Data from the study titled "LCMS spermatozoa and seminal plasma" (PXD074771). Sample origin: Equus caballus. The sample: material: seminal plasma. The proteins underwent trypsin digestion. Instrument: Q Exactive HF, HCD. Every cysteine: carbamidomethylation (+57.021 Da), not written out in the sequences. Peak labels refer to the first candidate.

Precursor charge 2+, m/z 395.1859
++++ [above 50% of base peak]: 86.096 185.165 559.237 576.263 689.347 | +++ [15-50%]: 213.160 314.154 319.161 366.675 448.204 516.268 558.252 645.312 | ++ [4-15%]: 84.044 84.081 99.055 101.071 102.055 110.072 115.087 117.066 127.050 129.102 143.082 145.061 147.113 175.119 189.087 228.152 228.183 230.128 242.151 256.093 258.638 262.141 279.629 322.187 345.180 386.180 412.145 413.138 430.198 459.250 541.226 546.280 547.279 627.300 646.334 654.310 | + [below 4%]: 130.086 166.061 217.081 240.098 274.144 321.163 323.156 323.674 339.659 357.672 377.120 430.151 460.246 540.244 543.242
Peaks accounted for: 175.119 y1 | 322.187 y2 | 459.250 y3 | 516.268 y4 | 258.638 y4^2 | 645.312 y5 | 323.156 y5^2 | 366.675 y6^2 | 145.061 b2 | 627.300 y5-H2O | 314.154 y5-H2O^2 | 357.672 y6-H2O^2 | 127.050 b2-H2O | 256.093 b3-H2O | 117.066 a2 | 386.180 precursor-H2O^2 | 84.044 imm. E-H2O | 102.055 imm. E | 110.072 imm. H
Sequence: GSEGHFR
Confidence: 0.99
PTMs: none
Formula: C33H48N12O11
Monoisotopic mass: 788.3566 Da
Precursor error: +0.9 ppm
Matched intensity: 25%
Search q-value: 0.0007
Protein: Lipocalin 15 (LCN15, A0A9L0RF79)
Protein positions: 84-90
Taxon: Equus caballus
Termini: one end was not made by the enzyme